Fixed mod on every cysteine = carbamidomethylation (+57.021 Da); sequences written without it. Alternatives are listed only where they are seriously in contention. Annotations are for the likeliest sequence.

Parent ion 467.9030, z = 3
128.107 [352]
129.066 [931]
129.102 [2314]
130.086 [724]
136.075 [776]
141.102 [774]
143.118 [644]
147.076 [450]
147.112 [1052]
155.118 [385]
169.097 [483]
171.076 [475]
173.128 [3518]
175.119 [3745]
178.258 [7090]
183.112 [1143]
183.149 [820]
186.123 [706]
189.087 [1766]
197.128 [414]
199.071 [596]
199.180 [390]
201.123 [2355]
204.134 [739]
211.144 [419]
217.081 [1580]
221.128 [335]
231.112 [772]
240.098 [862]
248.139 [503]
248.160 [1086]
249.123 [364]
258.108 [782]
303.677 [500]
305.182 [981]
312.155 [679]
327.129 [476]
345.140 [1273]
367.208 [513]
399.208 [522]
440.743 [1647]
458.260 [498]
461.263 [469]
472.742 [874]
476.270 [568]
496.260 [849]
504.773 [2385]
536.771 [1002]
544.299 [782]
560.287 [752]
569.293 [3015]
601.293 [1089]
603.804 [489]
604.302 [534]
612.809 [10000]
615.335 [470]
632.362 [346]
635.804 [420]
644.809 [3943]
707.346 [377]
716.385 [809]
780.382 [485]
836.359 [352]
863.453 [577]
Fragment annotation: 175.119 [y1] | 399.208 [y6++] | 472.742 [y7++] | 536.771 [y8++] | 601.293 [y9++] | 644.809 [y10++] | 201.123 [b2] | 461.263 [y3-NH3] | 632.362 [y5-CH4SO] | 780.382 [y6-NH3] | 367.208 [y6-CH4SO++] | 440.743 [y7-CH4SO++] | 504.773 [y8-CH4SO++] | 569.293 [y9-CH4SO++] | 612.809 [y10-CH4SO++] | 635.804 [y10-H2O++] | 183.112 [b2-H2O] | 312.155 [b3-H2O] | 173.128 [a2] | 327.129 [internal SEQ-H2O] | 345.140 [internal SEQ]
ID: ISEQFTAM(+15.99)FRR
Reliability: 0.99
Other possibilities: none
Modified residues: oxidation on M8
Elemental formula: C61H96N18O18S
Theoretical neutral mass: 1400.6871 Da
Mass error: +0.1 ppm
Intensity explained: 52%
Bond coverage: 6 of 10
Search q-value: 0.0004

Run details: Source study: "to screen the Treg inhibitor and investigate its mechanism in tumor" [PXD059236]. This one is from Homo sapiens. Conditions of this sample: strain: HEK293T expressing RUNX1-Clu-Myc; genotype: overexpression of RUNX1-Clu-Myc; treatment: MG132 then Lanatoside C; dose: MG132 5 µM; time: MG132 1 h, then Lanatoside C 6 h. Proteolysis: trypsin. Acquired on Orbitrap Fusion Lumos with HCD.